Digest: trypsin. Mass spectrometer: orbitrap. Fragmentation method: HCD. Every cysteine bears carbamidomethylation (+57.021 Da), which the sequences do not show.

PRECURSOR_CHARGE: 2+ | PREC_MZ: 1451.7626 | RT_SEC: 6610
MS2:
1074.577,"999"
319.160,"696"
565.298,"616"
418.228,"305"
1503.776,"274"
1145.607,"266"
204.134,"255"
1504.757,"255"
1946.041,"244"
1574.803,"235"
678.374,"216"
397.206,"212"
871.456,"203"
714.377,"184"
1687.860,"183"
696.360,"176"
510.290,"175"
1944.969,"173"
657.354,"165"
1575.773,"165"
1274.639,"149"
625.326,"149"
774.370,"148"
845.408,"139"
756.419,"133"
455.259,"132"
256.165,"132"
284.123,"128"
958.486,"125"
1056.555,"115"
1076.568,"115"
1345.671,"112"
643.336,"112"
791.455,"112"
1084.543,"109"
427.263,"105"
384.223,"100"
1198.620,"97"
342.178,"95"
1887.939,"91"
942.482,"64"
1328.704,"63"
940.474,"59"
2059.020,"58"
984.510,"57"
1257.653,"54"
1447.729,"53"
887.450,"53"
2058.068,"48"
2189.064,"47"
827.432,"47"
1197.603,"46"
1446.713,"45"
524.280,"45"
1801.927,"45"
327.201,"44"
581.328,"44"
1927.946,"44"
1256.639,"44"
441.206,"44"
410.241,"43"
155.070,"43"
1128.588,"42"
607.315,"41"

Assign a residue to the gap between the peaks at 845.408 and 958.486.
The gap comes to 113.078. The residue that fits is leucine or isoleucine (L/I), residue mass 113.084.

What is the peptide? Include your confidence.
ALAAGASTAMLGSLLAGTAEAPGELIFVN[+0.9840]GK
Assignment confidence: 0.99

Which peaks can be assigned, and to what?
204.134	y2
256.165	b3
284.123	internal PGE
319.160	y3
327.201	b4
384.223	b5
397.206	internal PGEL
418.228	y4
427.263	a6
455.259	b6
510.290	internal PGELI
524.280	b7-H2O
565.298	y5
625.326	b8-H2O
643.336	b8
657.354	internal PGELIF
678.374	y6
696.360	b9-H2O
714.377	b9
791.455	y7
845.408	b10
940.474	b11-H2O
958.486	b11
1056.555	y10-H2O
1074.577	y10
1084.543	b13-H2O
1128.588	y11-NH3
1145.607	y11
1256.639	y12-H2O
1257.653	y12-H2O isotope
1274.639	y12
1328.704	b15
1503.776	y15
1574.803	y16
1687.860	y17

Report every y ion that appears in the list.
y2, y3, y4, y5, y6, y7, y10, y11, y12, y15, y16 and y17.

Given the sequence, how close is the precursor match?
Theoretical m/z 1451.7652; mass error -1.8 ppm.